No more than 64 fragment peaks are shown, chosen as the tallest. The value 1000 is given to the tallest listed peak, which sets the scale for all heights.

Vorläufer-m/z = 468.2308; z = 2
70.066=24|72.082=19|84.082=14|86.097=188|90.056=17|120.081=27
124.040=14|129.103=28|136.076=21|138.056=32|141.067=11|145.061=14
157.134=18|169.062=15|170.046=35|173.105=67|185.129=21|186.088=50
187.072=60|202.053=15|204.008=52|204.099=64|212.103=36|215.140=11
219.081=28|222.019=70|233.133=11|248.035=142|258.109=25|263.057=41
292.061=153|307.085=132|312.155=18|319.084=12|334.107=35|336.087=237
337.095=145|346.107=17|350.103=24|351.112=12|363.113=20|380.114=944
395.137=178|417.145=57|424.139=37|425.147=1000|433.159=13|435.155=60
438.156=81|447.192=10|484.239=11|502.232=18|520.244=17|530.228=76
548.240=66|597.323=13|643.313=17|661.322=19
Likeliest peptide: AM[+15.9949]DTILANA
Probability: 99%
Mods: oxidation on M2
Cleavages seen: 7 of 8
Precursor neutral mass: 934.447 Da
Stretches of unproven order: A1-M2
Assigned peaks:
70.066=24 (unassigned)|72.082=19 (unassigned)|84.082=14 (unassigned)|86.097=188 (L/I immonium)|90.056=17 (y1)|120.081=27 (unassigned)
124.040=14 (unassigned)|129.103=28 (unassigned)|136.076=21 (unassigned)|138.056=32 (unassigned)|141.067=11 (unassigned)|145.061=14 (unassigned)
157.134=18 (unassigned)|169.062=15 (unassigned)|170.046=35 (unassigned)|173.105=67 (unassigned)|185.129=21 (unassigned)|186.088=50 (y2-H2O)
187.072=60 (y2-NH3)|202.053=15 (unassigned)|204.008=52 (unassigned)|204.099=64 (y2)|212.103=36 (unassigned)|215.140=11 (unassigned)
219.081=28 (b2)|222.019=70 (unassigned)|233.133=11 (unassigned)|248.035=142 (unassigned)|258.109=25 (y3-NH3)|263.057=41 (unassigned)
292.061=153 (unassigned)|307.085=132 (unassigned)|312.155=18 (unassigned)|319.084=12 (unassigned)|334.107=35 (b3)|336.087=237 (unassigned)
337.095=145 (unassigned)|346.107=17 (unassigned)|350.103=24 (unassigned)|351.112=12 (unassigned)|363.113=20 (unassigned)|380.114=944 (unassigned)
395.137=178 (unassigned)|417.145=57 (b4-H2O)|424.139=37 (unassigned)|425.147=1000 (unassigned)|433.159=13 (unassigned)|435.155=60 (b4)
438.156=81 (unassigned)|447.192=10 (unassigned)|484.239=11 (b5-CH4SO)|502.232=18 (unassigned)|520.244=17 (a5)|530.228=76 (b5-H2O)
548.240=66 (b5)|597.323=13 (b6-CH4SO)|643.313=17 (b6-H2O)|661.322=19 (b6)

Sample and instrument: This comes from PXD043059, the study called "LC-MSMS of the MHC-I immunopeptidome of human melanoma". Biological source: Homo sapiens. Experimental condition: extract: MHC class I immunoprecipitated peptides. No digest: the peptides were measured without adding a protease. Instrument of acquisition: orbitrap.